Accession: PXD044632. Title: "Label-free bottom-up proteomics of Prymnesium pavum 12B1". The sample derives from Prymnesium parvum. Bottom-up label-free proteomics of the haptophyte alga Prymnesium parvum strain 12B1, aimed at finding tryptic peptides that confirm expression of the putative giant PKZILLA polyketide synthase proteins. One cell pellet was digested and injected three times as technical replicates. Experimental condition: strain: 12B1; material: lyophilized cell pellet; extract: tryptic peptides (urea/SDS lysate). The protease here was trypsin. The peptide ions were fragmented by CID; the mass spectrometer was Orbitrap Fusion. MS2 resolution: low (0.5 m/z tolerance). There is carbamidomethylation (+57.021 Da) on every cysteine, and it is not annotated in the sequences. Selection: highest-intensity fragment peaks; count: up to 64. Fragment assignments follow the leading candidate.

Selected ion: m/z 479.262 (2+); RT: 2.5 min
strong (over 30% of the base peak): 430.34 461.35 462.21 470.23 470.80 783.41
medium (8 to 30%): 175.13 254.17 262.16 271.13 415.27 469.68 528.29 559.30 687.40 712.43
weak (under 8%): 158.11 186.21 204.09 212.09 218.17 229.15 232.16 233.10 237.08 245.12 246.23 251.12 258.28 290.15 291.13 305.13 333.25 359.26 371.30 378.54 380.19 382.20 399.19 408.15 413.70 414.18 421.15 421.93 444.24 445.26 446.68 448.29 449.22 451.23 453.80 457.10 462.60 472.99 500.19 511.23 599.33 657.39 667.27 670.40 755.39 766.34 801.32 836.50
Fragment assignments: y1 175.13, y2 246.23, y3 359.26, y4 430.34, y5 559.30, y6 687.40, b2 271.13, b3 399.19, b4 528.29, b5 599.33, b6 712.43, b7 783.41, y1-NH3 158.11, y2-NH3 229.15, y6-NH3 670.40, b2-NH3 254.17, b3-NH3 382.20, b4-NH3 511.23, b7-NH3 766.34, a3 371.30, a7 755.39, parent-H2O 2+ 470.23
Candidate: NRQEALAR - 0.99
PTMs: none; Bond coverage: 6 of 7; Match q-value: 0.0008; From protein: PH domain-containing protein (AB1Y20_010556, A0AB34IPL7); Position in protein: 443-450; Measured neutral mass: 956.509 Da; Order not shown by the fragments: N1-R2